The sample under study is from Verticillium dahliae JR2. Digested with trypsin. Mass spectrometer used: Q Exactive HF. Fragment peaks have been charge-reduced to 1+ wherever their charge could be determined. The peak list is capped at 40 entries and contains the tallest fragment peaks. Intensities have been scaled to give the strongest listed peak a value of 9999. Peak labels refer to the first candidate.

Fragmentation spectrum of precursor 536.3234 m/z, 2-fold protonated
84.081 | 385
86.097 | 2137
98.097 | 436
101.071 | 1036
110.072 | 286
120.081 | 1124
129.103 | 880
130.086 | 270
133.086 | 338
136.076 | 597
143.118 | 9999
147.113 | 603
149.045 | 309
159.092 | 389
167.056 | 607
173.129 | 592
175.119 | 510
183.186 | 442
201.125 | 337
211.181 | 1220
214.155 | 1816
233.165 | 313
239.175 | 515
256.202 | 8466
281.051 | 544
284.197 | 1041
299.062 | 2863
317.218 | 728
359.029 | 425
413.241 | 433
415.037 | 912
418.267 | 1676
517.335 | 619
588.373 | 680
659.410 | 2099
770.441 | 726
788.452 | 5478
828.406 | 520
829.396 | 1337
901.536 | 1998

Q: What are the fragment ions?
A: {"Imm-K-NH3": 84.081, "Imm-L/I": 86.097, "y1-H2O+": 129.103, "y1-NH3+": 130.086, "a1+": 143.118, "y1+": 147.113, "internal VT-CO": 173.129, "internal VT": 201.125, "a2+": 256.202, "b2+": 284.197, "y3+": 317.218, "b3+": 413.241, "y4+": 418.267, "y5+": 517.335, "y6+": 588.373, "y7+": 659.410, "y8-H2O+": 770.441, "y8+": 788.452, "y9+": 901.536}

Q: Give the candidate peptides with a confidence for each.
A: [+57.0215]-LLEAAVTGLK
How sure: probable
Other possibilities: none in contention

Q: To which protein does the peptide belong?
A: Malate dehydrogenase (VDGE_06317, A0A444RRG8), residues 363 to 372 (shared; other genes: 1).

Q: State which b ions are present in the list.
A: b2 and b3.